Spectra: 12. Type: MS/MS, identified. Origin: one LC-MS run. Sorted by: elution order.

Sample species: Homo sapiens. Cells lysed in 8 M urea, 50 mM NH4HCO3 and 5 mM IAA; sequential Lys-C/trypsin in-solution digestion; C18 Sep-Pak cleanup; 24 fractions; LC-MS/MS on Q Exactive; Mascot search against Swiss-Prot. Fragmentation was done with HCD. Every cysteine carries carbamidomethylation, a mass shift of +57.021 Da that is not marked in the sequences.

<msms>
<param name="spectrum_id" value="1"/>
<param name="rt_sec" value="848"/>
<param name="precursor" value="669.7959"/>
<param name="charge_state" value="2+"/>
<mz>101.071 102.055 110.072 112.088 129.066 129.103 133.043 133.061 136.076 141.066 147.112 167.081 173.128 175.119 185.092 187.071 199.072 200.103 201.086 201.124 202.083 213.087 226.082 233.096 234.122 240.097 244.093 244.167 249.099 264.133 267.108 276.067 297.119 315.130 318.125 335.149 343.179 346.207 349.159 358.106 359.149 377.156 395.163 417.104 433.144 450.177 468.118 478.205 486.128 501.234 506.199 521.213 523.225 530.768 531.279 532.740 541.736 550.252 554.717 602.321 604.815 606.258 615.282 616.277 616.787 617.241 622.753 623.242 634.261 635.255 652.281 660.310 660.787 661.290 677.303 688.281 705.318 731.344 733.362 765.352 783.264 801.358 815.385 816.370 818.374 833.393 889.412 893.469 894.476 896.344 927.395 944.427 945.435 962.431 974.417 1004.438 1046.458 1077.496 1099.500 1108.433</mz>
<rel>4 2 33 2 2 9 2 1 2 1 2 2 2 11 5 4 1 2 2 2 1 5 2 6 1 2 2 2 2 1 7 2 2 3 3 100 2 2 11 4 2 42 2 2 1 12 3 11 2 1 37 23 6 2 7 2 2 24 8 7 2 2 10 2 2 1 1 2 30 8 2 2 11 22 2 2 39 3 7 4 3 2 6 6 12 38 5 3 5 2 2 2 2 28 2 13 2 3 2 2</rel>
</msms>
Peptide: [-17.0265]-QQHEQALADCR (prob. 99%)
Peak annotations: Q immonium (101.071), E immonium (102.055), H immonium (110.072), R-NH3 immonium (112.088), C(cam) immonium (133.043), y1 (175.119), internal AD (187.071), internal QA (200.103), b2 (240.097), internal HE-H2O (249.099), internal HE (267.108), internal DC (276.067), y2-NH3 (318.125), y2 (335.149), a3 (349.159), b3-H2O (359.149), b3 (377.156), y3-NH3 (433.144), y3 (450.177), a4 (478.205), b4 (506.199), y4 (521.213), internal QHEQ (523.225), y9-NH3++ (541.736), y9++ (550.252), y5-H2O (616.277), b5-NH3 (617.241), b5 (634.261), parent-H2O++ (660.787), parent-NH3++ (661.290), b7-NH3 (801.358), y7-H2O (815.385), y7-NH3 (816.370), b7 (818.374), y7 (833.393), b8 (889.412), y8-H2O (944.427), y8-H2O M+1 (945.435), y8 (962.431), b9 (1004.438), y9 (1099.500)

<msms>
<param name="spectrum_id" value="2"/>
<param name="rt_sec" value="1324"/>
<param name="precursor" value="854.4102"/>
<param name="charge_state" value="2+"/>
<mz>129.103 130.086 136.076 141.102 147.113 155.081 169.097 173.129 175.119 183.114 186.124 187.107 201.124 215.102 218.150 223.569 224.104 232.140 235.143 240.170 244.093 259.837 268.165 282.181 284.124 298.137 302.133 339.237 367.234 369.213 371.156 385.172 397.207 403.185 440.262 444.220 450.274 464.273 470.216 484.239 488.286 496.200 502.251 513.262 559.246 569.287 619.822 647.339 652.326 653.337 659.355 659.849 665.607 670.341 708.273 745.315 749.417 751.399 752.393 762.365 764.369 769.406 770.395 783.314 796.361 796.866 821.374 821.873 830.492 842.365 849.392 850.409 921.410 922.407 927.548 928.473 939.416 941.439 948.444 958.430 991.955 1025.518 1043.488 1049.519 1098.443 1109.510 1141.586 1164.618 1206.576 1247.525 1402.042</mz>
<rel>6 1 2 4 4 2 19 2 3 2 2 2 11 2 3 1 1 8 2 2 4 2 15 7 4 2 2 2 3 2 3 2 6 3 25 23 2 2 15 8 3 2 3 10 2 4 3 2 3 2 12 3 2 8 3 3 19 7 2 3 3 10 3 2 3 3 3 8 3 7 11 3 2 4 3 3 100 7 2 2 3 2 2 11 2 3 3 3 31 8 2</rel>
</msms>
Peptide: VTVSDPAVPPGEDPDGR (prob. 99%)
Peak annotations: internal PA-CO (141.102), internal PG (155.081), internal PA (169.097), a2 (173.129), y1 (175.119), b2-H2O (183.114), internal VS (187.107), b2 (201.124), y2 (232.140), internal PAV (268.165), b3-H2O (282.181), internal DPA (284.124), internal VSD (302.133), b4-H2O (369.213), internal SDPA (371.156), internal TVSD (403.185), y4 (444.220), y9++ (470.216), b5-H2O (484.239), internal PPGED (496.200), b5 (502.251), y5 (559.246), b7-H2O (652.326), b7 (670.341), y7 (745.315), b8-H2O (751.399), b8 (769.406), y16-NH3++ (796.361), y16-NH3++ M+1 (796.866), y8 (842.365), y9-H2O (921.410), y9 (939.416), y12 (1206.576)

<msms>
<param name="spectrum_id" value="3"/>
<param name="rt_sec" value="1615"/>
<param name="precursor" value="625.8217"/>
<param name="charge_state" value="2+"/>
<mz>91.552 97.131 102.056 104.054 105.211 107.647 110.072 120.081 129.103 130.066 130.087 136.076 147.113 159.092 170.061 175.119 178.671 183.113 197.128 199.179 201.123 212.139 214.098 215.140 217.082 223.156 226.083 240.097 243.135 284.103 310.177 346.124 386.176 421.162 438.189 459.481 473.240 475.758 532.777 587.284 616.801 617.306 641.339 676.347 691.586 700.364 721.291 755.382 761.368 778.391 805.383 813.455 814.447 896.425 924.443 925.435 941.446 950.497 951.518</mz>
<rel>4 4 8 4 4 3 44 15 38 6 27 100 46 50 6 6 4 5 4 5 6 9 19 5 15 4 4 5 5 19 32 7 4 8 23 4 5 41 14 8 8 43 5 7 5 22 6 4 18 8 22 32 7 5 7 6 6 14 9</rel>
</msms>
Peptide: WNHLLNYYK (prob. 99%)
Peak annotations: H immonium (110.072), y1-H2O (129.103), y1-NH3 (130.087), Y immonium (136.076), y1 (147.113), W immonium (159.092), b2-NH3 (284.103), y2 (310.177), b3-NH3 (421.162), b3 (438.189), y3 (473.240), y7++ (475.758), y8++ (532.777), y4 (587.284), parent-NH3++ (617.306), y5 (700.364), b6-NH3 (761.368), b6 (778.391), y6 (813.455), b7-NH3 (924.443), b7 (941.446), y7 (950.497)

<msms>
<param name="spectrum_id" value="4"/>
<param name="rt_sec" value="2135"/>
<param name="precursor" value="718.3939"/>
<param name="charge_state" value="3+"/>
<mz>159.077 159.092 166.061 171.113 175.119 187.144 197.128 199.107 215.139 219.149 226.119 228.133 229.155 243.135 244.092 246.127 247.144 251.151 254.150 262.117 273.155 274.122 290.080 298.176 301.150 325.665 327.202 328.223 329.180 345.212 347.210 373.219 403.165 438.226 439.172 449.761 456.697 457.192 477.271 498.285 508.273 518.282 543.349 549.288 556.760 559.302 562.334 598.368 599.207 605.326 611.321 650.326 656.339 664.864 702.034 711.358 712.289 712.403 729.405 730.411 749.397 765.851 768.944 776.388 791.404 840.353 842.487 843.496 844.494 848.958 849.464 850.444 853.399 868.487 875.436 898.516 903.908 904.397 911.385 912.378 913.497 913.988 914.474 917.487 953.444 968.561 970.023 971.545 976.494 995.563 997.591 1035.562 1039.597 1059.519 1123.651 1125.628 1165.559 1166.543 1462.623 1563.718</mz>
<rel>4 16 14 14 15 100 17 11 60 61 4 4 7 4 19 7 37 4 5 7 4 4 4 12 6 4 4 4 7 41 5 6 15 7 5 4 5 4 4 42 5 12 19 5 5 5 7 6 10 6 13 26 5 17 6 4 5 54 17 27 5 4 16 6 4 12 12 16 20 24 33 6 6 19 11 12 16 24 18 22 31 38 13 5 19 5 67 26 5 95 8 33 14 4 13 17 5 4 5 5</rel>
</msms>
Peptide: TLLECIGSGVKPPAALQATAR (prob. 99%)
Peak annotations: y1 (175.119), a2 (187.144), b2-H2O (197.128), b2 (215.139), internal QAT (301.150), b3 (328.223), y3 (347.210), internal LEC (403.165), y9++ (449.761), y10++ (498.285), y11++ (562.334), y15++ (712.403), y7 (730.411), y16++ (768.944), y17++ (848.958), y17++ M+1 (849.464), b17++ (868.487), y9 (898.516), y18++ (913.497), y19++ (970.023), y10 (995.563), y11 (1123.651)

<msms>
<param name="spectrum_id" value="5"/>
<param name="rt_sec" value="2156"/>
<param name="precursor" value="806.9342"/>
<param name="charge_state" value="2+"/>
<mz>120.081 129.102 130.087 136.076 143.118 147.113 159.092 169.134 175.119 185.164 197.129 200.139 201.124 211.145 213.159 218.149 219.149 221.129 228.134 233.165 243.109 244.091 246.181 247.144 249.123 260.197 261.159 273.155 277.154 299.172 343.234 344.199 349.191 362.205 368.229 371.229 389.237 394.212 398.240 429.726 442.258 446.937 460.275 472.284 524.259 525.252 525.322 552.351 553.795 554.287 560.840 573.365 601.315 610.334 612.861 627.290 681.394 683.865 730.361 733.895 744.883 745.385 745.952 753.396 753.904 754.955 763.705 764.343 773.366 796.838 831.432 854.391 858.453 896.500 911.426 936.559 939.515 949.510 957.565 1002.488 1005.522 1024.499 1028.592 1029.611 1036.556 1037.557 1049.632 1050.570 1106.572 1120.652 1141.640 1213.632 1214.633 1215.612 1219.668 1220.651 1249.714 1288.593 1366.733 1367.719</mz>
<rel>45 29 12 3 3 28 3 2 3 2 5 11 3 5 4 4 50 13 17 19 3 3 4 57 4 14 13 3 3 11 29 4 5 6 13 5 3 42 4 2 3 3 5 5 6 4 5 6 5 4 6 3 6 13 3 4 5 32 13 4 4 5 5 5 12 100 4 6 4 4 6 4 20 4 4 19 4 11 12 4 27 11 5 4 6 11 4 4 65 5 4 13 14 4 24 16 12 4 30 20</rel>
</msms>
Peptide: FVFITFKEEEPVK (prob. 99%)
Peak annotations: F immonium (120.081), y1-H2O (129.102), y1-NH3 (130.087), y1 (147.113), internal PV-CO (169.134), internal PV (197.129), a2 (219.149), internal TF-CO (221.129), internal FI-CO (233.165), y2 (246.181), b2 (247.144), internal TF (249.123), internal FI (261.159), y3 (343.234), internal FIT-H2O (344.199), internal FIT (362.205), b3 (394.212), y7++ (429.726), b7++ (442.258), y4 (472.284), y9++ (553.795), y5 (601.315), y10++ (610.334), y11++ (683.865), y6 (730.361), b12++ (733.895), y7 (858.453), y8 (1005.522), y9 (1106.572), y10 (1219.668), y11 (1366.733)

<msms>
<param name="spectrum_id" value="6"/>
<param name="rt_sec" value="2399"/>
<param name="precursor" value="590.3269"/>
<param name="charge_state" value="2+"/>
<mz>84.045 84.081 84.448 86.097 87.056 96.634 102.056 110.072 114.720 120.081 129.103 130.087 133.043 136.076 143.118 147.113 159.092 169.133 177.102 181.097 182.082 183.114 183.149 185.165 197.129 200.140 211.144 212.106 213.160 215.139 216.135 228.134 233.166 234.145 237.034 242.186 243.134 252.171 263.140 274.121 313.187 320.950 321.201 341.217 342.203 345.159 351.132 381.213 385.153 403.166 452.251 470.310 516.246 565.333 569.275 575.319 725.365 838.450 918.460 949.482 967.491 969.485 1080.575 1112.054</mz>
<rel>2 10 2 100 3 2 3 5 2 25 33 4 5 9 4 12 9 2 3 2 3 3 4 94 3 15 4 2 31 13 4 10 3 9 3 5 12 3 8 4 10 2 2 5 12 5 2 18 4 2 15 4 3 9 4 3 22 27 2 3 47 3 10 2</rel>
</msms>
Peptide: VLELCLAFSK (prob. 99%)
Peak annotations: E-H2O immonium (84.045), K-NH3 immonium (84.081), L/I immonium (86.097), E immonium (102.056), F immonium (120.081), y1-H2O (129.103), y1-NH3 (130.087), C(cam) immonium (133.043), y1 (147.113), a2 (185.165), b2 (213.160), internal LE-CO (215.139), y2-H2O (216.135), y2 (234.145), internal LE (243.134), internal LC (274.121), b3 (342.203), internal CLA (345.159), y3 (381.213), internal ELC-H2O (385.153), internal ELC (403.166), y4 (452.251), internal LELC (516.246), y5 (565.333), y6 (725.365), y7 (838.450), y8-H2O (949.482), y8 (967.491), y9 (1080.575)

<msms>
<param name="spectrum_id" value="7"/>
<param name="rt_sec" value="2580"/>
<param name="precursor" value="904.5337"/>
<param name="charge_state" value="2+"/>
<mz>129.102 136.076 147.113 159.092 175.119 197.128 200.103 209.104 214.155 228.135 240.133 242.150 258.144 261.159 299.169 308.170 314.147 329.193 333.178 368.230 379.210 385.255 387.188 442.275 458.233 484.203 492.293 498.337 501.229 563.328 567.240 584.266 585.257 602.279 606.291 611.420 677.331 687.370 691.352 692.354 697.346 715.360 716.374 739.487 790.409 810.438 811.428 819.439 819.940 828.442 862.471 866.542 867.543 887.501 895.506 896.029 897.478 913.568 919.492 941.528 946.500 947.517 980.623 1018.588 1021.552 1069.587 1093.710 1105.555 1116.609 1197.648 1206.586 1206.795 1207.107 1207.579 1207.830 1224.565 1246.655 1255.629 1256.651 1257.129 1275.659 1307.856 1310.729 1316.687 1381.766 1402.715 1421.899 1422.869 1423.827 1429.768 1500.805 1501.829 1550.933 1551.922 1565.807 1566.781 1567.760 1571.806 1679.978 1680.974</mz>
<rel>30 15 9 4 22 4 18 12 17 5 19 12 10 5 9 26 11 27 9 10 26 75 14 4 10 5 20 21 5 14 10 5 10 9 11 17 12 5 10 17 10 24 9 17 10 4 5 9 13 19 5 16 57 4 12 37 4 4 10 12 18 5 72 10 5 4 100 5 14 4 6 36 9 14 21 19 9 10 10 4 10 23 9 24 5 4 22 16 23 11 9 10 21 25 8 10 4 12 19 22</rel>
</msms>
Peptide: KEENTIILQQLLPLR (prob. 99%)
Peak annotations: y1 (175.119), internal LQ-CO (214.155), b2-H2O (240.133), internal LQ (242.150), b2 (258.144), y3-NH3 (368.230), y3 (385.255), b3 (387.188), b4-NH3 (484.203), y4 (498.337), b4 (501.229), b5-H2O (584.266), b5-NH3 (585.257), b5 (602.279), y5 (611.420), a6 (687.370), b6-H2O (697.346), b6 (715.360), y6 (739.487), b7-H2O (810.438), b7-NH3 (811.428), b7 (828.442), y7 (867.543), parent-NH3++ (896.029), b8 (941.528), y8 (980.623), b9 (1069.587), y9 (1093.710), b10 (1197.648), y10 (1206.795), y11 (1307.856), b11 (1310.729), y12 (1421.899), b12 (1423.827), y13 (1550.933), y14 (1679.978), y14 M+1 (1680.974)

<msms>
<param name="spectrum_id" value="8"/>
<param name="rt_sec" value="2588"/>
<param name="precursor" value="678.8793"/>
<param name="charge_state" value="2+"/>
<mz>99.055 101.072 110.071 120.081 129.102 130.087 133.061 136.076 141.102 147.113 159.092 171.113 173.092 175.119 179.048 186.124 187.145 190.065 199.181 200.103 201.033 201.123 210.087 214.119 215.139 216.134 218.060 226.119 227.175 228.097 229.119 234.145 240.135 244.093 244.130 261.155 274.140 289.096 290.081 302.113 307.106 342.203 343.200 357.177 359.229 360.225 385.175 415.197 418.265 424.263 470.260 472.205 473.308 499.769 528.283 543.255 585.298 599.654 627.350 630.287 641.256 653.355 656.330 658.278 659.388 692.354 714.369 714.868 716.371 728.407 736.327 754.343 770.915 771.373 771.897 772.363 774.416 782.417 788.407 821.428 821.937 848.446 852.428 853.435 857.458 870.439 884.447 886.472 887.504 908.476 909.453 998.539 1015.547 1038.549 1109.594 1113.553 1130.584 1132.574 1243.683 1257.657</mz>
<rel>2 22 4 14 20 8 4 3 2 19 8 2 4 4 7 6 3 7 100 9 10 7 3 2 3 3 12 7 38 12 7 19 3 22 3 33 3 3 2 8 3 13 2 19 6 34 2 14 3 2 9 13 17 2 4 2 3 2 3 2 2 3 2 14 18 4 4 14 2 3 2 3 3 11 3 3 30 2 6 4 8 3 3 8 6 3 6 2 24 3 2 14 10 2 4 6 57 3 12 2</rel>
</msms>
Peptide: ILDQLDWIVNK (prob. 99%)
Peak annotations: Q immonium (101.072), y1-H2O (129.102), y1-NH3 (130.087), y1 (147.113), W immonium (159.092), internal VN-CO (186.124), a2 (199.181), internal LD-CO (201.123), internal VN (214.119), b2 (227.175), internal LD (229.119), internal DQ (244.093), y2-NH3 (244.130), y2 (261.155), internal DW (302.113), b3 (342.203), y3-NH3 (343.200), internal LDQ (357.177), y3 (360.225), internal LDW (415.197), b4 (470.260), internal DQLD (472.205), y4 (473.308), y8-NH3++ (499.769), internal LDWI (528.283), internal QLDW (543.255), y5 (659.388), y6 (774.416), b7 (884.447), y7 (887.504), y8-NH3 (998.539), y8 (1015.547), y9-NH3 (1113.553), y9 (1130.584), y10 (1243.683)

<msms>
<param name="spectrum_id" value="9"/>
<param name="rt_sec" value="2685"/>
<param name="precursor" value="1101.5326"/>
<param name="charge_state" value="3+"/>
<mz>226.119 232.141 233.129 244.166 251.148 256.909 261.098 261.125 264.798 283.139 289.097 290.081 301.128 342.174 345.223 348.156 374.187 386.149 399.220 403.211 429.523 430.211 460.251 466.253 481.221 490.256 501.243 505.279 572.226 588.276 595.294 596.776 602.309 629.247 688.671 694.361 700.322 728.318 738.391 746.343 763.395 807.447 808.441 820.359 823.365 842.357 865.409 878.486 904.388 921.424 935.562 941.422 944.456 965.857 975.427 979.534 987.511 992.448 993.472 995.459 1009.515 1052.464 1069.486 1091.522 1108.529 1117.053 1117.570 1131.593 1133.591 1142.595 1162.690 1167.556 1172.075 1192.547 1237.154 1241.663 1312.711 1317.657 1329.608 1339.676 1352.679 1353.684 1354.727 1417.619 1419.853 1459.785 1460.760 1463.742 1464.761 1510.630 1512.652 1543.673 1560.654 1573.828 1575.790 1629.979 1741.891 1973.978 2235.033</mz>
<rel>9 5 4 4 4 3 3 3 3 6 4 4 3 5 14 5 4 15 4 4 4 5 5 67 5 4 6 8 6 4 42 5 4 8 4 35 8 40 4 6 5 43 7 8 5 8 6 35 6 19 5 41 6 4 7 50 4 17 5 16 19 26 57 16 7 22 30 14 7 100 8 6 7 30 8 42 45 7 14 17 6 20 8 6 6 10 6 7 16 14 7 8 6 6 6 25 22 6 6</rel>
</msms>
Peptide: PQCWGVNVQPYSGSPANFAVYTALVEPHGR with an M+1 precursor (prob. 90%)
Peak annotations: b2 (226.119), y2 (232.141), internal PY-CO (233.129), internal PY (261.125), internal PAN (283.139), internal QC (289.097), internal PYS (348.156), b3 (386.149), internal PANF (430.211), y4 (466.253), internal PANFA (501.243), b4 (572.226), y5 (595.294), b5 (629.247), y6 (694.361), a6 (700.322), b6 (728.318), y7 (807.447), b7 (842.357), y8 (878.486), b8 (941.422), y9 (979.534), b9-NH3 (1052.464), b9 (1069.486), y21-NH3++ (1108.529), y21++ (1117.053), y10 (1142.595), y22-H2O++ (1172.075), y11 (1241.663), y12 (1312.711), b11 (1329.608), y13 (1459.785), b14-NH3 (1543.673), y14 (1573.828), y16 (1741.891)

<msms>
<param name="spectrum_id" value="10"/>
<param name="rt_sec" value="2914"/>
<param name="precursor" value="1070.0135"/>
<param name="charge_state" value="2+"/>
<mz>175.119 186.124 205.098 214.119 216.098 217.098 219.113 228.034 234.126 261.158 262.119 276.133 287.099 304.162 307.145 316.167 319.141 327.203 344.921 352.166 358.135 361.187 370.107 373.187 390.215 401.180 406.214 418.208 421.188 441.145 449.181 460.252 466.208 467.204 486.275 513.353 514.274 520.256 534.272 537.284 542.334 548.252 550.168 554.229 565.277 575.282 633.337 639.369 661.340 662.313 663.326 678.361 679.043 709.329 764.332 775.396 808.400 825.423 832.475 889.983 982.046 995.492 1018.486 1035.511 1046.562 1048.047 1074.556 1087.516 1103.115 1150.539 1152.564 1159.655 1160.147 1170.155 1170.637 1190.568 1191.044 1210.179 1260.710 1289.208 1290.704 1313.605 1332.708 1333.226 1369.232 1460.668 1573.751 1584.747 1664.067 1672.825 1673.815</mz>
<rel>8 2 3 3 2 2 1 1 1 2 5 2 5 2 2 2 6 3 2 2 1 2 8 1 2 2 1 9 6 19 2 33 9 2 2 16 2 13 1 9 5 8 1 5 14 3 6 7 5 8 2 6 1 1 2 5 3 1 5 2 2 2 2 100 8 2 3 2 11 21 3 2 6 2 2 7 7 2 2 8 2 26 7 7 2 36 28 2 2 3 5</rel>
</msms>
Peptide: FGFNVLFYDPYLSDGVER with an M+1 precursor (prob. 90%)
Peak annotations: y1 (175.119), internal NV-CO (186.124), b2 (205.098), internal NV (214.119), internal FN-CO (234.126), internal LF (261.158), internal FN (262.119), y2 (304.162), internal GFN (319.141), internal NVL (327.203), b3 (352.166), internal FNV (361.187), internal GFNV (418.208), b4-NH3 (449.181), y4 (460.252), b4 (466.208), a5 (537.284), b5-NH3 (548.252), b5 (565.277), y5 (575.282), b6-NH3 (661.340), y6 (662.313), b6 (678.361), y7 (775.396), b7-NH3 (808.400), b7 (825.423), y9-NH3 (1018.486), y9 (1035.511), y10 (1150.539), y11 (1313.605), y12 (1460.668), y13 (1573.751), y14 (1672.825), y14 M+1 (1673.815)

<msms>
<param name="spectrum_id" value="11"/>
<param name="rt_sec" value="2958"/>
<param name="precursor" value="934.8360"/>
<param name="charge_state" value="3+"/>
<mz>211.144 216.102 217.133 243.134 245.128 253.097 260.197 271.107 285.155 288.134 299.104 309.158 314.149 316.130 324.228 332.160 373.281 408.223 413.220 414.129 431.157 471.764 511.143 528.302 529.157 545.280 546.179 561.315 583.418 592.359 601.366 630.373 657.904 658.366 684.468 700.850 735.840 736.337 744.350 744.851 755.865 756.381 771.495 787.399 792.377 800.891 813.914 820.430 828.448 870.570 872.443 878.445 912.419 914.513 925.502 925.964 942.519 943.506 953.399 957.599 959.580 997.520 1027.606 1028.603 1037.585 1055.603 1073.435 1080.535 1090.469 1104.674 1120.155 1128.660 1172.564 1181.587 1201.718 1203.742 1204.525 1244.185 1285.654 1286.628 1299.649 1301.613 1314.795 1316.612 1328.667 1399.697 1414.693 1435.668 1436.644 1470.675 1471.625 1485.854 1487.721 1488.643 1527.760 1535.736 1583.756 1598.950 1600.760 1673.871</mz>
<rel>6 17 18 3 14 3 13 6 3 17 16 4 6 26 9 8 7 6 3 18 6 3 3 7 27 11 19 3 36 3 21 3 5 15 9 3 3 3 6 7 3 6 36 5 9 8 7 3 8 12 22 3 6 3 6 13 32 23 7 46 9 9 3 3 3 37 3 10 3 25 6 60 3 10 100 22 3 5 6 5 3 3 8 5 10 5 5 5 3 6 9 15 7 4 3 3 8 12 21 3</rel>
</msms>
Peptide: WEDDPPNVHIIGNLPFSVSTPLIIK with an M+1 precursor (prob. 90%)
Peak annotations: internal LP (211.144), internal PF-CO (217.133), internal PF (245.128), y2 (260.197), internal IGN (285.155), a2 (288.134), internal PPN (309.158), internal PFS-H2O (314.149), b2 (316.130), internal PLI (324.228), internal PFS (332.160), y3 (373.281), internal PPNV (408.223), b3 (431.157), internal PPNVH (545.280), b4 (546.179), internal PNVHI (561.315), y5 (583.418), y11-H2O++ (592.359), y11++ (601.366), y12++ (657.904), internal PPNVHI (658.366), y6 (684.468), b13-NH3++ (735.840), b13-NH3++ M+1 (736.337), b13++ (744.350), b13++ M+1 (744.851), y7 (771.495), b14-NH3++ (792.377), b14++ (800.891), y8 (870.570), b8 (953.399), y9 (957.599), b9-NH3 (1073.435), b9 (1090.469), y10 (1104.674), y21-NH3++ (1120.155), y21++ (1128.660), y11 (1201.718), y12 (1314.795), b11 (1316.612), b13-NH3 (1470.675), y14 (1485.854), b14-NH3 (1583.756), y15 (1598.950), b14 (1600.760)

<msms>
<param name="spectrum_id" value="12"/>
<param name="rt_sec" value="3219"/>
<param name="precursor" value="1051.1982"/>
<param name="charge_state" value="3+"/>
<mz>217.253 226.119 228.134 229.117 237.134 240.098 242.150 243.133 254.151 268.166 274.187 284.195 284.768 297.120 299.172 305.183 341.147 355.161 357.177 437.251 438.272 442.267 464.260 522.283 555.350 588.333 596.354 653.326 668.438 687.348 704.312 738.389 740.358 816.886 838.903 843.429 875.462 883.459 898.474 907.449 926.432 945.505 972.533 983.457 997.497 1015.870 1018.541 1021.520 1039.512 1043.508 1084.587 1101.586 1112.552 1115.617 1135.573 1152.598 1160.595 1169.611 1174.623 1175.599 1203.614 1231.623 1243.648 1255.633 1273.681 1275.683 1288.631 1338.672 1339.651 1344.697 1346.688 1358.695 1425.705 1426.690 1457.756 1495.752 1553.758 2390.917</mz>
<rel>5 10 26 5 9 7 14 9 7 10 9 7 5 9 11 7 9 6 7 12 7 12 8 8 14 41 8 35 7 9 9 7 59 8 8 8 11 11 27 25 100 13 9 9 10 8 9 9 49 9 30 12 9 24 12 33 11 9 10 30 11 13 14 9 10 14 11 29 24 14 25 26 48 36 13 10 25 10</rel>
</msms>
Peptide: TLVQLLTCSPQDQLQSGELLWSSEYVR with an M+1 precursor (prob. 90%)
Peak annotations: y2 (274.187), internal PQD (341.147), internal DQL (357.177), y3 (437.251), b4 (442.267), b5 (555.350), y5 (653.326), b6 (668.438), y6 (740.358), y7 (926.432), y8-H2O (1021.520), y8 (1039.512), y9-NH3 (1135.573), y9 (1152.598), y11 (1338.672), b12-NH3 (1339.651), y12 (1425.705), y13 (1553.758)